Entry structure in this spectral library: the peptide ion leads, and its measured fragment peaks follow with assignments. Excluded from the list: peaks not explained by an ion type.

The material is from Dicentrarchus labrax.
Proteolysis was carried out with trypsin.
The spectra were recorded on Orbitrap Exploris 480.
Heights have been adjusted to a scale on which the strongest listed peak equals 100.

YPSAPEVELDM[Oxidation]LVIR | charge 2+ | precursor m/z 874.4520
[1329.708, 100] <y11> / [136.075, 36] <imm(Y)> / [401.181, 31] <b4-H2O>
[233.128, 30] <a2> / [419.192, 29] <b4> / [665.358, 28] <y11^2+>
[261.123, 28] <b2> / [940.541, 27] <y8-CH4SO> / [1004.544, 27] <y8>
[238.118, 27] <internal PSA-H2O> / [256.129, 27] <internal PSA> / [348.155, 25] <b3>
[175.119, 24] <y1> / [391.197, 23] <a4> / [330.144, 23] <b3-H2O>
[1487.776, 22] <y13> / [1423.784, 22] <y13-CH4SO> / [1103.612, 21] <y9>
[227.102, 18] <internal PE> / [842.452, 17] <parent-CH4SO^2+> / [792.918, 14] <y14^2+>
[185.092, 14] <internal PS> / [647.393, 12] <y5> / [1039.609, 12] <y9-CH4SO>
[1232.656, 11] <y10> / [167.081, 10] <internal PS-H2O> / [1400.747, 10] <y12>
[326.171, 9] <internal PEV> / [229.118, 9] <internal EV> / [1336.753, 9] <y12-CH4SO>
[583.392, 9] <y5-CH4SO> / [633.360, 8] <y11-CH4SO^2+> / [288.202, 7] <y2>
[701.378, 7] <y12^2+ M+1> / [760.922, 7] <y14-CH4SO^2+> / [700.872, 6] <y12^2+>
[199.107, 6] <internal PE-CO>
Probability: 0.99

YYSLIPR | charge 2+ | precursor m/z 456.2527
[136.076, 100] <imm(Y)> / [585.372, 68] <y5> / [299.139, 36] <a2>
[748.437, 17] <y6> / [255.146, 11] <y2-NH3> / [272.172, 10] <y2>
[498.340, 8] <y4> / [175.119, 6] <y1> / [385.256, 5] <y3>
[327.134, 5] <b2> / [730.424, 4] <y6-H2O> / [201.123, 3] <internal SL>
[396.156, 2] <b3-H2O> / [173.129, 2] <internal SL-CO> / [414.169, 1] <b3>
[567.359, 1] <y5-H2O>
Probability: 0.99

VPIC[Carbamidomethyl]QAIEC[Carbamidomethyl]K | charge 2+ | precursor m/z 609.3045
[559.771, 100] <y9^2+> / [908.397, 94] <y7> / [183.149, 66] <internal PI-CO>
[307.143, 47] <y2> / [1021.480, 41] <y8> / [197.128, 36] <b2>
[169.134, 29] <a2> / [129.102, 26] <y1-H2O> / [211.144, 25] <internal PI>
[620.308, 23] <y5> / [1118.534, 22] <y9> / [436.185, 19] <y3>
[147.113, 18] <y1> / [748.366, 16] <y6> / [570.269, 15] <internal PIC[Carbamidomethyl]QA>
[418.175, 15] <y3-H2O> / [133.043, 14] <imm(C(cam))> / [549.269, 13] <y4>
[371.174, 13] <internal PIC[Carbamidomethyl]> / [360.134, 12] <internal C[Carbamidomethyl]QA> / [731.338, 11] <y6-NH3>
[669.338, 11] <b6> / [473.217, 10] <internal IC[Carbamidomethyl]QA> / [683.355, 10] <internal PIC[Carbamidomethyl]QAI>
[130.086, 8] <y1-NH3> / [499.234, 8] <internal PIC[Carbamidomethyl]Q> / [891.372, 7] <y7-NH3>
[911.468, 7] <b8> / [454.700, 6] <y7^2+> / [551.260, 5] <y9-NH3^2+>
[289.096, 5] <internal C[Carbamidomethyl]Q> / [782.425, 5] <b7> / [470.243, 5] <b4>
[289.134, 5] <y2-H2O> / [730.350, 5] <y6-H2O> / [310.213, 4] <b3>
[511.247, 4] <y8^2+> / [274.121, 4] <internal IC[Carbamidomethyl]> / [598.306, 3] <b5>
[290.118, 3] <y2-NH3> / [402.182, 3] <internal IC[Carbamidomethyl]Q> / [754.433, 2] <a7>
[313.187, 2] <internal QAI>
Probability: 0.99

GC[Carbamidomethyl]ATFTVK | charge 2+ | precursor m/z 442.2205
[666.382, 100] <y6> / [218.059, 47] <b2> / [595.345, 36] <y5>
[190.064, 26] <a2> / [147.113, 21] <y1> / [347.228, 17] <y3>
[494.297, 17] <y4> / [648.371, 14] <y6-H2O> / [246.181, 13] <y2>
[421.208, 12] <internal ATFT> / [129.102, 8] <y1-H2O> / [130.086, 8] <y1-NH3>
[413.709, 7] <y7^2+> / [404.702, 7] <y7-H2O^2+> / [249.123, 6] <internal TF>
[302.148, 6] <internal ATF-H2O> / [120.080, 6] <imm(F)> / [332.160, 6] <internal TFT-H2O>
[204.079, 5] <internal C[Carbamidomethyl]A-CO> / [350.172, 5] <internal TFT> / [289.097, 4] <b3>
[577.335, 4] <y5-H2O> / [231.113, 3] <internal TF-H2O> / [221.129, 3] <internal TF-CO>
[232.076, 3] <internal C[Carbamidomethyl]A> / [173.092, 3] <internal AT> / [133.043, 3] <imm(C(cam))>
[173.129, 3] <internal TV-CO> / [476.285, 3] <y4-H2O> / [201.123, 2] <internal TV>
[145.098, 1] <internal AT-CO> / [320.157, 1] <internal ATF>
Probability: 0.99